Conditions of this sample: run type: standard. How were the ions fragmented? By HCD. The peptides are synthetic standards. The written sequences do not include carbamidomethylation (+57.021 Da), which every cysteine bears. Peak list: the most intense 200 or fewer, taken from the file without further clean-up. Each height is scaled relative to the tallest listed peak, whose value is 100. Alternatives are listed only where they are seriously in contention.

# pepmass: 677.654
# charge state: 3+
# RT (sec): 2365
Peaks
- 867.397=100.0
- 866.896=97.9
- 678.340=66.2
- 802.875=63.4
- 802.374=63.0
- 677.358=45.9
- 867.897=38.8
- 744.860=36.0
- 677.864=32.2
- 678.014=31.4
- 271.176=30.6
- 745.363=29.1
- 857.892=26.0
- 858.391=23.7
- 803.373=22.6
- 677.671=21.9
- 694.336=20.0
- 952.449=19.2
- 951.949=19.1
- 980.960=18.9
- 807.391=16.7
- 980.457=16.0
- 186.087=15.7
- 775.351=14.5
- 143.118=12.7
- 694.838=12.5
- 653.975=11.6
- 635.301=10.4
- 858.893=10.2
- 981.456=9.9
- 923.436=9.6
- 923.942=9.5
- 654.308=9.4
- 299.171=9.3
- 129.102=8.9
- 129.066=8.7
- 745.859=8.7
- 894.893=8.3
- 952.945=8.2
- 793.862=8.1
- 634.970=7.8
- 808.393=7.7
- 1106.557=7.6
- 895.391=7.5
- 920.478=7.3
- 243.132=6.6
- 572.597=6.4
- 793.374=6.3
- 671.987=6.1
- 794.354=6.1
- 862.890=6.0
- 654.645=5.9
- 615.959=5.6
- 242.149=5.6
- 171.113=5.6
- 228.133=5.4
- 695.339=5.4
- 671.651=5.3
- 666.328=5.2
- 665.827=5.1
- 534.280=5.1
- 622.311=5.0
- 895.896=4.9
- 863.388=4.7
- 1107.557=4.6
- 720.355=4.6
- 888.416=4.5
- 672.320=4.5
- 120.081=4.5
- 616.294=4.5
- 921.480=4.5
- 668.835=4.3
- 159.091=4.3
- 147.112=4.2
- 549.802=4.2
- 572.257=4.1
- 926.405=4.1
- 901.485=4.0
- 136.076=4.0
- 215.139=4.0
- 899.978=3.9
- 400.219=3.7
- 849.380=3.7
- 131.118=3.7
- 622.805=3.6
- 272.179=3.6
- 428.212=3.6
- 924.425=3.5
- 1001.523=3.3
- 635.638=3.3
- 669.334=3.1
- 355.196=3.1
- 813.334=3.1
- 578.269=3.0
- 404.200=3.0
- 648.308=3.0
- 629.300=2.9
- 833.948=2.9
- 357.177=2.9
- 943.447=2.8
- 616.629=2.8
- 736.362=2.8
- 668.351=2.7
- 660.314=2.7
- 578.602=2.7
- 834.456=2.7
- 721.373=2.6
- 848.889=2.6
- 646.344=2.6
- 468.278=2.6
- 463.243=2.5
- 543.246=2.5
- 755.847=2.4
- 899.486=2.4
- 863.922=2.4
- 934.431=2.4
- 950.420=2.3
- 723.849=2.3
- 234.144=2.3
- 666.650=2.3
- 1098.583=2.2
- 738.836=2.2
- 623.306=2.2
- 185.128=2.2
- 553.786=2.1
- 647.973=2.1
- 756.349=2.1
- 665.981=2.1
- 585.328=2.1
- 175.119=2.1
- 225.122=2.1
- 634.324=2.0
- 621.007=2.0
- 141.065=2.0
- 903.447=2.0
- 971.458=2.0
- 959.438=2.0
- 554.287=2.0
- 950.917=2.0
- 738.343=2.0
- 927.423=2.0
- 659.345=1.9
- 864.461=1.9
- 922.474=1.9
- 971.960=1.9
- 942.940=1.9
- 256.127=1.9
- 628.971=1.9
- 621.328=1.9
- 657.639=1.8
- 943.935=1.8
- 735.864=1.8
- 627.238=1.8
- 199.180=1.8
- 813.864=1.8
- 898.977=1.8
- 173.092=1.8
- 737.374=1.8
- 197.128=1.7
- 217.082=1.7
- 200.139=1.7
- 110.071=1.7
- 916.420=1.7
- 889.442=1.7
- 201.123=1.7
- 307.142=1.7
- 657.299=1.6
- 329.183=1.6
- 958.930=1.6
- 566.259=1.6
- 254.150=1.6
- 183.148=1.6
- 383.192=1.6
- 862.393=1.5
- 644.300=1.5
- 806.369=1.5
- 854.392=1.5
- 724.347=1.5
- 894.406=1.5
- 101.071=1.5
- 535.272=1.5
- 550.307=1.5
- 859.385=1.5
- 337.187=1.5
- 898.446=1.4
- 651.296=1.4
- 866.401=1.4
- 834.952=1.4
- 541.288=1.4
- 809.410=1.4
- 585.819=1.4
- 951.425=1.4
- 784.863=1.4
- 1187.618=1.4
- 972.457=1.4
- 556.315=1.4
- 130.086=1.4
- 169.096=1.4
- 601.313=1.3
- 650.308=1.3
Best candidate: AGGLEDTGSHWLSWARCK
Match confidence: firm
Elemental formula: C88H131N27O27S; Calculated monoisotopic mass: 2029.9428 Da; Bond coverage: 17 of 17; Measured neutral mass: 2029.940 Da; Stretches of unproven order: none
Identified fragments: 147.112 y1+, 307.142 y2+, 463.243 y3+, 534.280 y4+, 720.355 y5+, 807.391 y6+, 404.200 y6++, 920.478 y7+, 1106.557 y8+, 553.786 y8++, 622.311 y9++, 665.827 y10++, 694.336 y11++, 744.860 y12++, 802.374 y13++, 866.896 y14++, 923.436 y15++, 615.959 y15+++, 951.949 y16++, 634.970 y16+++, 980.457 y17++, 653.975 y17+++, 129.066 b2+, 186.087 b3+, 299.171 b4+, 428.212 b5+, 784.863 b15++, 129.102 y1-H2O+, 130.086 y1-NH3+, 903.447 y7-NH3+, 793.374 y13-H2O++, 793.862 y13-NH3++, 857.892 y14-H2O++, 971.458 y17-H2O++, 854.392 b16-NH3++, 101.071 a2+, 271.176 a4+, 400.219 a5+, 671.651 precursor-H2O+++, 143.118 GL-CO internal, 171.113 GL internal, 201.123 LS internal, 215.139 LE-CO internal, 217.082 DT internal, 225.122 LE-H2O internal, 228.133 GGL internal, 243.132 LE internal, 357.177 GGLE internal, 110.071 immonium H, 159.091 immonium W, 272.179 a4+ 13C, 554.287 y8++ 13C, 616.294 y15+++ 13C, 616.629 y15+++ 13C2, 635.301 y16+++ 13C, 635.638 y16+++ 13C2, 654.308 y17+++ 13C, 654.645 y17+++ 13C2, 666.328 y10++ 13C, 671.987 precursor-H2O+++ 13C, 672.320 precursor-H2O+++ 13C2, 694.838 y11++ 13C, 695.339 y11++ 13C2, 745.363 y12++ 13C, 745.859 y12++ 13C2, 802.875 y13++ 13C, 803.373 y13++ 13C2, 808.393 y6+ 13C, 858.391 y14-H2O++ 13C, 858.893 y14-H2O++ 13C2, 867.397 y14++ 13C, 867.897 y14++ 13C2, 921.480 y7+ 13C, 923.942 y15++ 13C, 952.449 y16++ 13C, 952.945 y16++ 13C2, 971.960 y17-H2O++ 13C, 972.457 y17-H2O++ 13C2, 980.960 y17++ 13C, 981.456 y17++ 13C2, 1107.557 y8+ 13C